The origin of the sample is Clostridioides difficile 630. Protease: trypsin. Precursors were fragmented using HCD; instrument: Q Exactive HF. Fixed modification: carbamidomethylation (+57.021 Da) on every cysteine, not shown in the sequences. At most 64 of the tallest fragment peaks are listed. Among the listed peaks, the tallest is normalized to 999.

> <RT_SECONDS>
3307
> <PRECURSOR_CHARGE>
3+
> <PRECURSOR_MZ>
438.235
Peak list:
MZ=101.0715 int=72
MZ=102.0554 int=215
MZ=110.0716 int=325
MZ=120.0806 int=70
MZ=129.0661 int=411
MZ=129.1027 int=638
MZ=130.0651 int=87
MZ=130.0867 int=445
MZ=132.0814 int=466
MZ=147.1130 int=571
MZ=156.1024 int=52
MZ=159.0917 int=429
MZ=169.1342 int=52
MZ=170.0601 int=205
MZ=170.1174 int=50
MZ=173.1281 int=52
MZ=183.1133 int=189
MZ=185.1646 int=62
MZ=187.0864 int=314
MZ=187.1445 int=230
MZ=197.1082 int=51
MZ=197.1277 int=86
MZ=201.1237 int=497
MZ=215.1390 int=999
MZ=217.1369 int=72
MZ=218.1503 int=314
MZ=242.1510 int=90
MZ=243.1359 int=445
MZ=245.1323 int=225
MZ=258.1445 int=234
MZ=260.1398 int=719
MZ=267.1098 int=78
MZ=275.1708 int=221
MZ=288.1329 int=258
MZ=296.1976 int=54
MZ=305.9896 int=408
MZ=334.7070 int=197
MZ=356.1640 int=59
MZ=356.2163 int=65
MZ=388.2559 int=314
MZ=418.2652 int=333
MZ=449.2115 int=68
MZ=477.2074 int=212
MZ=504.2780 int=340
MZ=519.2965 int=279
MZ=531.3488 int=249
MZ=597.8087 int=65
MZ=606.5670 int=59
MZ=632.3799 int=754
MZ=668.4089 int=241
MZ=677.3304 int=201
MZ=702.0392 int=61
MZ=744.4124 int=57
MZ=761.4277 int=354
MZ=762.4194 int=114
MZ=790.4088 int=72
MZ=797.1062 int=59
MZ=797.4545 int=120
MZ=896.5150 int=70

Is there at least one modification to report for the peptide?
No.

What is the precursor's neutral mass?
1311.683 Da, which is the difference m/z − 1.00728 multiplied by 3.

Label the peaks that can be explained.
a2+ 260.1398
y1-H2O+ 129.1027
y1+ 147.1130
y2-NH3+ 201.1237
y1-NH3+ 130.0867
imm. W 159.0917
y9-H2O++ 504.2780
y4+ 418.2652
imm. H 110.0716
y2+ 218.1503
b2+ 288.1329
y5+ 531.3488
y6+ 668.4089
imm. E 102.0554
y6++ 334.7070
y7+ 797.4545
y8+ 896.5150
y10-NH3++ 597.8087

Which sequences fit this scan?
TWEVEHISLAK
Confidence: near certain
Runners-up: none

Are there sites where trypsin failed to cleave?
None.

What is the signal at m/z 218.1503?
That's y2+ at m/z 218.1503, in other words the last 2 residues (AK), charge 1+.